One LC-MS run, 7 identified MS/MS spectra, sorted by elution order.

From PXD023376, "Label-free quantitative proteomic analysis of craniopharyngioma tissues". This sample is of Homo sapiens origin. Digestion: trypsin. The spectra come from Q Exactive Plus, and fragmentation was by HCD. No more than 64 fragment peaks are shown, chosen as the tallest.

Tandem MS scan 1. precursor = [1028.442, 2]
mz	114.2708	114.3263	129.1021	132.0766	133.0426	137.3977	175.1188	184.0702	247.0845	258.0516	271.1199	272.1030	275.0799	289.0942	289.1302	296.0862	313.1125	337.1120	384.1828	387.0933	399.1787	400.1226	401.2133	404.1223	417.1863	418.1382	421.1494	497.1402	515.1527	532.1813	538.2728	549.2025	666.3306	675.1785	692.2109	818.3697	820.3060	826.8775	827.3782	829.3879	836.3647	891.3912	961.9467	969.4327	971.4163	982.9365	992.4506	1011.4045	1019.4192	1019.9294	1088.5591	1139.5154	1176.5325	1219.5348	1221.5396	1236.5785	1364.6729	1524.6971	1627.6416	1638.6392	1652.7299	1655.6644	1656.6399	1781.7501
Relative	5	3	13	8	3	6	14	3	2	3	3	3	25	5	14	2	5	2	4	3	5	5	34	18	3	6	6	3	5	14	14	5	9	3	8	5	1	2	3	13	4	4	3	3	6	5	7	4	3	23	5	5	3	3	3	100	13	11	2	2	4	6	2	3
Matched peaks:
y9	1236.58
y3	401.21
b2	275.08
prec-17(2+)	1019.93
b3	404.12
y4	538.27
C[Carbamidomethyl]K internal	289.13
y1	175.12
b4	532.18
y10	1364.67
y6	829.39
y11	1524.70
y5	666.33
b5	692.21
y7	992.45
y14(2+)	971.42
C[Carbamidomethyl]EQ internal	418.14
b12	1655.66
y8	1139.52
b4-17	515.15
y12-17(2+)	818.37
QC[Carbamidomethyl] internal	289.09
PFYYQH internal	836.36
y3-17	384.18
y9-17	1219.53
imm. C(cam)	133.04
b3-17	387.09
b5-17	675.18
y12(2+) iso1	827.38
b2-17	258.05
a2	247.08
b12-17	1638.64
y12(2+)	826.88
b6	820.31
Best hit: NC[Carbamidomethyl]EQC[Carbamidomethyl]KPFYYQHPER
Confidence: confident
Also possible: -

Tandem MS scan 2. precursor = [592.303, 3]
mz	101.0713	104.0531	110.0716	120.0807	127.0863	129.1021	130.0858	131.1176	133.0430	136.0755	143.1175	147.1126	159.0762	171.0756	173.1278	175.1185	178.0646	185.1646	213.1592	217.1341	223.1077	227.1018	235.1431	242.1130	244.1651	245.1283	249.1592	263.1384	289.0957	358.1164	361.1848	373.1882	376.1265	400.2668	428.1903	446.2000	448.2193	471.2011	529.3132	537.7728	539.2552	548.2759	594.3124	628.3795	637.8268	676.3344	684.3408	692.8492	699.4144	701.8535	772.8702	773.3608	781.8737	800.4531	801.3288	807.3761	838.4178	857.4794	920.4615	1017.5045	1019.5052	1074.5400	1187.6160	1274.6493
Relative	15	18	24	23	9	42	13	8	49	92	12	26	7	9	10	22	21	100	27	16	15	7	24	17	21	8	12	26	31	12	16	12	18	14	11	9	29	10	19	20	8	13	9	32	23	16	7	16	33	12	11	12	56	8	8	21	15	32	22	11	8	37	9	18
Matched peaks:
a2	185.16
y14(2+)	781.87
imm. C(cam)	133.04
y1-18	129.10
y10	1074.54
y6	699.41
y5	628.38
y8	857.48
C[Carbamidomethyl]Q internal	289.10
b2	213.16
y1	147.11
y12(2+)	637.83
y2	244.17
y10(2+)	537.77
y4	529.31
y12	1274.65
C[Carbamidomethyl]QS internal	376.13
y13-18(2+)	692.85
y15(2+)	838.42
imm. Q	101.07
y3	400.27
y1-17	130.09
y13(2+)	701.85
C[Carbamidomethyl]QS-18 internal	358.12
y14-17(2+)	773.36
b3	373.19
y14-18(2+)	772.87
y9	1017.50
y11(2+)	594.31
y11	1187.62
y7	800.45
GT internal	159.08
b6-17	684.34
Best hit: VLC[Carbamidomethyl]QSLGC[Carbamidomethyl]GTAVERPK
Confidence: confident
Also possible: -

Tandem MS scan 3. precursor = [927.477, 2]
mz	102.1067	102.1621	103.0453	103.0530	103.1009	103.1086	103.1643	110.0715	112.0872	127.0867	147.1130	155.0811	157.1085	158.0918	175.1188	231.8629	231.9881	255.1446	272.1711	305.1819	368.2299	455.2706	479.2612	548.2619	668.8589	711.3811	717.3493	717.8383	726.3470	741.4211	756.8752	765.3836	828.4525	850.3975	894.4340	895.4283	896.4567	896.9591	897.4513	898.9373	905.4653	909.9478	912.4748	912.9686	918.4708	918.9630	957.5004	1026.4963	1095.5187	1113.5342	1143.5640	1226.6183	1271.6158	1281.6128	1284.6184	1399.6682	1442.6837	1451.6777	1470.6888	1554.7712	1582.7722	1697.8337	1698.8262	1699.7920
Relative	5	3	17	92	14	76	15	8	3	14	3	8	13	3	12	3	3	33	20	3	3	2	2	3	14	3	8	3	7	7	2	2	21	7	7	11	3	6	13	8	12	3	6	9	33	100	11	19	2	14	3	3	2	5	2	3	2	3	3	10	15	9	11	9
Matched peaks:
prec-17(2+)	918.96
y2-17	255.14
prec-18(2+)	918.47
y8	828.45
y2	272.17
b12	1026.50
b18	1582.77
b13	1113.53
b11	897.45
y1-18	157.11
y1	175.12
y9	957.50
y19 iso1	1698.83
a18	1554.77
y19	1697.83
b17-18(2+)	726.35
y7	741.42
b15	1281.61
y1-17	158.09
y11	1143.56
b17-18	1451.68
b13-18(2+)	548.26
b9	711.38
y15	1399.67
imm. R-17	112.09
y3-17	368.23
b5	455.27
b13-18	1095.52
y13	1271.62
Best hit: RGLGAGAGAGEESPATSLPR
Confidence: confident
Also possible: -

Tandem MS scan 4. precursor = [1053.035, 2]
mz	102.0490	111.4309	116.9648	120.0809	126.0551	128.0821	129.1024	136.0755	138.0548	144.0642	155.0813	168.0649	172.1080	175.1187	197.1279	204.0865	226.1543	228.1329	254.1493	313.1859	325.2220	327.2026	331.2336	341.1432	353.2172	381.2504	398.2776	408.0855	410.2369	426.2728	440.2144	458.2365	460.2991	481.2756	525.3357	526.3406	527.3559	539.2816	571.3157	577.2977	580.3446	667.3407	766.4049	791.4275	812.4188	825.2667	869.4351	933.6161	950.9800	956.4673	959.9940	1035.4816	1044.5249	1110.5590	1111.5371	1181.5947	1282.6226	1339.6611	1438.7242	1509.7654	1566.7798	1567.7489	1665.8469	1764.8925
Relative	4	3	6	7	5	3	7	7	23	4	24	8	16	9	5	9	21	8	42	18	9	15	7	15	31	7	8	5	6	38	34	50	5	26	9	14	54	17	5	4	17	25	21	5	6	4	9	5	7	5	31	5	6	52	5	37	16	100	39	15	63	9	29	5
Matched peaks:
y15	1339.66
y18	1566.78
y12	1110.56
y4	458.24
PGV internal	254.15
y16	1438.72
y13	1181.59
b5	440.21
y22(2+)	959.99
PGVV internal	353.22
y19	1665.85
PGVVGA internal	481.28
b8	667.34
PG internal	155.08
b9	766.40
GVVG internal	313.19
b6	539.28
y14	1282.62
VVGA internal	327.20
b4	341.14
y17	1509.77
y1	175.12
y9	869.44
VGA internal	228.13
y22-18(2+)	950.98
y8	812.42
PGVVG internal	410.24
prec-17(2+)	1044.52
y10	956.47
y20	1764.89
y5	571.32
Best hit: GEPGVVGAVGTAGPSGPSGLPGER
Confidence: confident
Also possible: -

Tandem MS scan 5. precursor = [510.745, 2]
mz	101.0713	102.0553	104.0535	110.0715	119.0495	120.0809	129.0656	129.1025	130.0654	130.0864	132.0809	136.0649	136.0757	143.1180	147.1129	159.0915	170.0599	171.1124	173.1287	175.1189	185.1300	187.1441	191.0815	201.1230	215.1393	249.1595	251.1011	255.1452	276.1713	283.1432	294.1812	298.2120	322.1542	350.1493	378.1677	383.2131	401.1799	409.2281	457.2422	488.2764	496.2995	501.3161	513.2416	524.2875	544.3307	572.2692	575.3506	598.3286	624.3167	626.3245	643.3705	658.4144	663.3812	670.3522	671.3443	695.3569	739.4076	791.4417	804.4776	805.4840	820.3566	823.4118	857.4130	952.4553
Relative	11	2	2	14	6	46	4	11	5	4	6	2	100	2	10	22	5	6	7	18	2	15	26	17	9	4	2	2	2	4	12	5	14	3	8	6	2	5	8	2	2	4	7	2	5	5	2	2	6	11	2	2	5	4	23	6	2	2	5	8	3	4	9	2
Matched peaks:
imm. Y	136.08
imm. F	120.08
y5	671.34
imm. W	159.09
a2	322.15
y2	294.18
y1-18	129.10
y1	147.11
y6	857.41
y3	457.24
VDY internal	378.17
y4	572.27
y1-17	130.09
b2	350.15
y2-18	276.17
WVD internal	401.18
Best hit: YWVDYFK
Confidence: confident
Also possible: -

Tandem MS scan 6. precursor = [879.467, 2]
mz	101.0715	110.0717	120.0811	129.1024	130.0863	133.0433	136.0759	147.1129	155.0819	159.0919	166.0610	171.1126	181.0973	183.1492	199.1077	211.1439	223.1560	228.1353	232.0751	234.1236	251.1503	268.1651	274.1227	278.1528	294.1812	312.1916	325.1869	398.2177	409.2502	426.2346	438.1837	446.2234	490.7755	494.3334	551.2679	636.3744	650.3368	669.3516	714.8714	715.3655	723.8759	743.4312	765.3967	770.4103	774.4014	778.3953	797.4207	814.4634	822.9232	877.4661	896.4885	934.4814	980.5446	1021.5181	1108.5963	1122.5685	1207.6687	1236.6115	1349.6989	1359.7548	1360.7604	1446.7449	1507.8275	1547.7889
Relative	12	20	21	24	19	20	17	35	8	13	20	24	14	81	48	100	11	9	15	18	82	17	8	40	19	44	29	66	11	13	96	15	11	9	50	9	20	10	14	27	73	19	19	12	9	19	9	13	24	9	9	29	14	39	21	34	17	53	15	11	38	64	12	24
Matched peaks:
b2	211.14
y3	438.18
a2	183.15
y13(2+)	723.88
y13	1446.74
y11	1236.61
y4	551.27
PT internal	199.11
b3	312.19
y2	278.15
y9	1021.52
y1	147.11
y10	1122.57
y8	934.48
PLN internal	325.19
y13-17(2+)	715.37
y15(2+)	822.92
y1-18	129.10
PT-28 internal	171.11
y14	1547.79
b11	1108.60
imm. C(cam)	133.04
y5	650.34
y1-17	130.09
y14-18(2+)	765.40
y6	778.40
b3-18	294.18
b12	1207.67
y12	1349.70
b10	980.54
PT-18 internal	181.10
y13-18(2+)	714.87
TPLN internal	426.23
imm. Q	101.07
b4	409.25
y14(2+)	774.40
y7	877.47
b6	636.37
LN internal	228.14
IC[Carbamidomethyl] internal	274.12
Best hit: IPTPLNTSGVQVIC[Carbamidomethyl]MK
Confidence: confident
Also possible: -

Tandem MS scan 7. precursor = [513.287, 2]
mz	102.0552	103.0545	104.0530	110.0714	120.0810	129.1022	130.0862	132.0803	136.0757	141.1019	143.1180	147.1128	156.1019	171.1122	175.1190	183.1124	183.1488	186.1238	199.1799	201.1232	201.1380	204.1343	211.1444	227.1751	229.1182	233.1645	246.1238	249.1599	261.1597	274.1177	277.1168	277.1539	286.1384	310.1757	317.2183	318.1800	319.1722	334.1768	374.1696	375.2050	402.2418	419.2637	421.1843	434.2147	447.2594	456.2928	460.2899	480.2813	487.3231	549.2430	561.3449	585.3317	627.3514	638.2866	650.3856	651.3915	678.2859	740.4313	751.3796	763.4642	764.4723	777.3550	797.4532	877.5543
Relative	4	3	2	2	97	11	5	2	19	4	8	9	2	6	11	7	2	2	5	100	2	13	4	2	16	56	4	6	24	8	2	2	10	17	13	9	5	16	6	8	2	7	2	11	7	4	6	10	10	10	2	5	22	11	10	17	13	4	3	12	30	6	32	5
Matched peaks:
a2	201.12
imm. F	120.08
IF-28 internal	233.16
y7	797.45
IF internal	261.16
y5	627.35
imm. Y	136.08
y2	310.18
b2	229.12
GLY internal	334.18
y1-18	129.10
y4	480.28
b3	286.14
y1	147.11
GIF internal	318.18
LG-28 internal	143.12
GIFG internal	375.21
y8-17(2+)	447.26
LG internal	171.11
LY-28 internal	249.16
y1-17	130.09
y6	740.43
LY internal	277.15
Best hit: DLGIFGLYK
Confidence: confident
Also possible: -